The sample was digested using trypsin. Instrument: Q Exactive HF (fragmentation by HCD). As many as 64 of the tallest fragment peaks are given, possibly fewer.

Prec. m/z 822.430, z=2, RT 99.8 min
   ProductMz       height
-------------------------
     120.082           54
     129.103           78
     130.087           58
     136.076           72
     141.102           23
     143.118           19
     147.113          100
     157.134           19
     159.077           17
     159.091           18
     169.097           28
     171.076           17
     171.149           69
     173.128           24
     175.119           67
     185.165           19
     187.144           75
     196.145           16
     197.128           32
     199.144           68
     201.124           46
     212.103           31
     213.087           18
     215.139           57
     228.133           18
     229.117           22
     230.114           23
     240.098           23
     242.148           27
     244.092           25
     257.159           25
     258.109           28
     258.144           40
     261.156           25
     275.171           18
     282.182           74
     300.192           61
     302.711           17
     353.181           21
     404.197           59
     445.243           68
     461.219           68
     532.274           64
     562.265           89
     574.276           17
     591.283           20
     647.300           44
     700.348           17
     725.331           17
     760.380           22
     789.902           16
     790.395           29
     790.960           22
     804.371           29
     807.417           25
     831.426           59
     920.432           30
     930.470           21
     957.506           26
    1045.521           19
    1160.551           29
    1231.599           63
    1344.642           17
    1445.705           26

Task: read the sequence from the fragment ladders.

The uncharged mass of the precursor at m/z 822.430 (2+) is 1642.845 Da.

y ladder from the C-terminus, baseline water + proton = 19.018:
y1 147.113: +128.095 = K
y 445.243: +298.130 = a gap (residues unknown)
y 532.274: +87.031 = S
y 647.300: +115.026 = D
y 760.380: +113.080 = L/I
y 831.426: +71.046 = A
y 1045.521: +214.095 = possibly D + V (order not shown)
y 1160.551: +115.030 = D
y 1231.599: +71.048 = A
Last y ion to whole peptide (MH+): 412.25 = a gap (residues unknown)

b ladder, starting at 1.007 for a proton, read from the N-terminus:
b2 199.144: +198.137 = a mass that would fit V + V
b3 300.192: +101.048 = T

Joining the ladders at b 300.192 and y 1231.599: 113.07 = L/I

These steps get as far as [gap 198.137]TLAD[gap 214.095]ALDS[gap 298.130]K, leaving the gaps open. I and L are not distinguished.

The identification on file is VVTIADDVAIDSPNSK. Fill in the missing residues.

VV weighs 198.137, for the gap of 198.137.
DV weighs 214.095, for the gap of 214.095.
PNS weighs 298.128, for the gap of 298.130.
Whole peptide: calculated 1642.841 Da, measured 1642.845.

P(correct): 99%
Explained peaks: y(1) = 147.113 | y(1)-H2O = 129.103 | b(3)-H2O = 282.182 | a(2) = 171.149 | b(2) = 199.144 | y(4) = 445.243 | y(5) = 532.274 | y(12) = 1231.599 | b(3) = 300.192 | y(8) = 831.426 | y(1)-NH3 = 130.087 | y(6) = 647.300 | y(11) = 1160.551 | y(14) = 1445.705 | y(7) = 760.380 | y(10) = 1045.521 | y(13) = 1344.642